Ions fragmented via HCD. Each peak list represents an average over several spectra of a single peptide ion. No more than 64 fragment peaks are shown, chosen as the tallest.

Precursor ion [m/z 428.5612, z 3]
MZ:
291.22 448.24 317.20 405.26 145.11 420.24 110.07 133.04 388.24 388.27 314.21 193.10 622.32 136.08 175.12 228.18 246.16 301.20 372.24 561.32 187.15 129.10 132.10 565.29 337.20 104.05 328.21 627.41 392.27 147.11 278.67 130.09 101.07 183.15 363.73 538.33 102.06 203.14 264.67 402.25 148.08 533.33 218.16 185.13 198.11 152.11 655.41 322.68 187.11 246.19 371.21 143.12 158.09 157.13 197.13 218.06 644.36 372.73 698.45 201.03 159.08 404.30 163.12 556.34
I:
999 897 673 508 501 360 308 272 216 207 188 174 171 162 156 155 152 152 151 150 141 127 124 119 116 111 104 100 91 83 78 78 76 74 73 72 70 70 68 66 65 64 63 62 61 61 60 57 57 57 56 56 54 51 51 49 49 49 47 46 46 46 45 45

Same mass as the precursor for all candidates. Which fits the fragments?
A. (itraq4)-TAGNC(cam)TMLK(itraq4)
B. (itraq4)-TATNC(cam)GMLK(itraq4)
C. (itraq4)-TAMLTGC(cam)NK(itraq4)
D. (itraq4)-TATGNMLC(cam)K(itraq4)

(C)
Matched b and y ion counts: 4 for A, 4 for B, 8 for C and 3 for D.

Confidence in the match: 0.99
Explained peaks:
104.05	imm M
133.04	imm C(cam)
145.11	whole tag
159.08	int. TG
218.06	int. GC(cam)
218.16	a1
246.16	b1
291.22	y1
317.20	b2
388.24	y2-NH3
405.26	y2
420.24	a3
448.24	b3
533.33	a4
561.32	b4
565.29	y3
622.32	y4
644.36	b5-H2O